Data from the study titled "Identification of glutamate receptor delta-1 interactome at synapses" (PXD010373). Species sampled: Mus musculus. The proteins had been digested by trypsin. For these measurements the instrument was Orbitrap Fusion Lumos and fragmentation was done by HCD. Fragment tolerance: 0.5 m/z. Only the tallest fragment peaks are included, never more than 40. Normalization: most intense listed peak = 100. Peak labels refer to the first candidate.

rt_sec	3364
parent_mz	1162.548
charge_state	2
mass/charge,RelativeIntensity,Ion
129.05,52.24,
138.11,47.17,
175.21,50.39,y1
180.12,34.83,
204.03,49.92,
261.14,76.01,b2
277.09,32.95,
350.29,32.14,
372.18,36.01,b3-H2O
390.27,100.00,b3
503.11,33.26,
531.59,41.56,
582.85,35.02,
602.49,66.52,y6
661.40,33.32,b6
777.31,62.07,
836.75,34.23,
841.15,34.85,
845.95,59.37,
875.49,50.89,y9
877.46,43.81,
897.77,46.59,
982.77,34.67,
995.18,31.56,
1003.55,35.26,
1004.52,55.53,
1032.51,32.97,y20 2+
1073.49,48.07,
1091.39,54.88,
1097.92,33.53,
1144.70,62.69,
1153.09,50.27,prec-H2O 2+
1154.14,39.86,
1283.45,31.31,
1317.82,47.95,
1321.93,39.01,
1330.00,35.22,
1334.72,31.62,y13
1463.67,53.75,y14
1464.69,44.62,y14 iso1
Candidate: LM(ox)ELSATVENETDTGDAGVSLR, secure, 99%
Calculated monoisotopic mass: 2323.0849 Da
Intensity explained: 34%
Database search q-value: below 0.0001
From protein: Centrosomal protein of 170 kDa (Cep170, Q6A065)
Location: 600-621
Taxon: Mus musculus
Precursor neutral mass: 2323.081 Da
Residues whose order the peaks leave open: L1-M2, L4-A6, T7-V8, N10-D13, T14-D16, A17-L21